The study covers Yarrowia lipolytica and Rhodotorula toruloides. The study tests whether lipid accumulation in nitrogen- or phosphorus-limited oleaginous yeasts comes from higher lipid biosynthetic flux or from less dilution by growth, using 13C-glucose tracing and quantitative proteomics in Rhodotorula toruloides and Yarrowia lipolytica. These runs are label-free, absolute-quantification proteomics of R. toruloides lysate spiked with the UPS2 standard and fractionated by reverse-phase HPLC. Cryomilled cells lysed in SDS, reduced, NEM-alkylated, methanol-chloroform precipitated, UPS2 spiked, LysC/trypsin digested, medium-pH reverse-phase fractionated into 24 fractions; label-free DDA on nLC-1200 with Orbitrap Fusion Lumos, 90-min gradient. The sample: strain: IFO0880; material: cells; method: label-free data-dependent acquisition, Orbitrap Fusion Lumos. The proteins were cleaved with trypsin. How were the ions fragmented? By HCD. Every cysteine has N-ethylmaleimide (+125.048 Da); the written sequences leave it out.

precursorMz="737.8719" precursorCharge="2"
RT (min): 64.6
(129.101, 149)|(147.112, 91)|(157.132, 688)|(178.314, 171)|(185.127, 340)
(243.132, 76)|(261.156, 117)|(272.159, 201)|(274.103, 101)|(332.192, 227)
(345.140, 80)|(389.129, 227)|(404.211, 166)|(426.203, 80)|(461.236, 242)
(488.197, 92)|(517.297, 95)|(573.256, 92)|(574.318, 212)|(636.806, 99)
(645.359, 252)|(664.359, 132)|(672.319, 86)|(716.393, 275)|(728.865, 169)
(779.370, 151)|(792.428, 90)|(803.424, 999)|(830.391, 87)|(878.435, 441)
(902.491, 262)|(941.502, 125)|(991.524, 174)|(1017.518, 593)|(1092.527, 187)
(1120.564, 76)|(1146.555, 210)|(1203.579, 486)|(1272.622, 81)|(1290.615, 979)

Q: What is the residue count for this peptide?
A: The peptide is 15 residues long.

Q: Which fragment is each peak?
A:
y1 +K: 147.11
y2 +N: 261.16
y3 +A: 332.19
y4 +E: 461.24
y5 +L: 574.32
y6 +A: 645.36
y7 +A: 716.39
y8 +S: 803.42
y9 +V: 902.49
y10 +D: 1017.52
y11 +E: 1146.56
y12 +G: 1203.58
y13 +S: 1290.62
b2 +AL: 185.13
b3 +S: 272.16
b6 +GED: 573.26
b7 +V: 672.32
b9 +SA: 830.39
y1-18: 129.10
y13-18^2+: 636.81
a2: 157.13
precursor-18^2+: 728.87
int(LE): 243.13
int(SGE): 274.10
int(SGED): 389.13

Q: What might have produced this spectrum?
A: {"ALSGEDVSAALEANK": "very high, 99%"}

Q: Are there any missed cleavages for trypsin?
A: None.

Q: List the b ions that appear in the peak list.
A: b2, b3, b6, b7 and b9.

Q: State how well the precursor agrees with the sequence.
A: The computed m/z is 737.8728; the error is therefore -1.3 ppm.